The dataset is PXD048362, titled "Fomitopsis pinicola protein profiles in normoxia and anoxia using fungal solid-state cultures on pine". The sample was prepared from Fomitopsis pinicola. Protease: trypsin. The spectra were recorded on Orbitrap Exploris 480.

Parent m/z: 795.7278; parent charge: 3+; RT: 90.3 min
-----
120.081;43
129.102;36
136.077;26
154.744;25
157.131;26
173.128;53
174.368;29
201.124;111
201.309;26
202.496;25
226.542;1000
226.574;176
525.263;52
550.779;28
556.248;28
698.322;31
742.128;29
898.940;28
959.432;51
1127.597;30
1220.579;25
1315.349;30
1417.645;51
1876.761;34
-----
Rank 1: SIVPC[Carbamidomethyl]ANILGGGSSINFQMYTR
Assignment confidence: 60%
Competing matches: something unlisted [40%]
Precursor neutral mass: 2384.162 Da
Identified fragments: {"Imm-F": 120.081, "Imm-Y": 136.077, "a(2)": 173.128, "b(2)": 201.124, "y(5)": 698.322, "y(7)": 959.432, "y(13)": 1417.645}